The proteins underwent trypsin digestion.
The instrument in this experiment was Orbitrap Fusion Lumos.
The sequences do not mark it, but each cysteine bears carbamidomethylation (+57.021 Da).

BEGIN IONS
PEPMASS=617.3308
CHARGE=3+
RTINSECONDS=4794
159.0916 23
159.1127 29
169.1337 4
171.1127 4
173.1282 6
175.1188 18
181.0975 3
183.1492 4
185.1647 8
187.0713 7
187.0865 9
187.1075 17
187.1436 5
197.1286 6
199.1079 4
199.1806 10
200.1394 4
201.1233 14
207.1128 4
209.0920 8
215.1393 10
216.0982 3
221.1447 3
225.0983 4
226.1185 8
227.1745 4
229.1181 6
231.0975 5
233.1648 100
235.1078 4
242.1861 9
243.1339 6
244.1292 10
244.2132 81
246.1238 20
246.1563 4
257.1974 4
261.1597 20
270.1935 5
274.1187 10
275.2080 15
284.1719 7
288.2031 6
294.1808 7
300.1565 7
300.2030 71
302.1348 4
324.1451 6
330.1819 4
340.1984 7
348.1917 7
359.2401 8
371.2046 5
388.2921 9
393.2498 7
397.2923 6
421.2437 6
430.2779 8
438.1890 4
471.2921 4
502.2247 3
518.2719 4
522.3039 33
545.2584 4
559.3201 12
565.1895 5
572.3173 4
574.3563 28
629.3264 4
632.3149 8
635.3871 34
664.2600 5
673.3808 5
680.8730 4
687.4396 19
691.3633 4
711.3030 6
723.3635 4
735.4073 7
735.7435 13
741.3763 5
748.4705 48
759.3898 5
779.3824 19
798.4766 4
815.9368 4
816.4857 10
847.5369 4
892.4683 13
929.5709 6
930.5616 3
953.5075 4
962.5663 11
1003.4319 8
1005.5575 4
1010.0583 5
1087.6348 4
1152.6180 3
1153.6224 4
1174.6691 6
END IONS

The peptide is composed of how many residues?
16 residues long.

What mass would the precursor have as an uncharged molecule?
1848.971 Da, from (m/z − 1.00728) × 3.

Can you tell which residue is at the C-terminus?
Arginine, written R.

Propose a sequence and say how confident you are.
1) EPIVSNTM[Oxidation]DVLIYALR - 99%

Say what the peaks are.
y1 (175.1188); y2 (288.2031); y3 (359.2401); y4 (522.3039); y5 (635.3871); y6 (748.4705); y7 (847.5369); y8 (962.5663); b7 (741.3763); b9 (1003.4319); y2-H2O (270.1935); b2-H2O (209.0920); b4-H2O (421.2437); b7-H2O (723.3635); a2 (199.1079)

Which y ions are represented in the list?
y1, y2, y3, y4, y5, y6, y7 and y8.

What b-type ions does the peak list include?
b7 and b9.

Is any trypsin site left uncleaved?
It has none.

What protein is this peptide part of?
Hydroxylamine reductase, putative (EHI_004600, A0A8U0WP49), residues 27 to 42.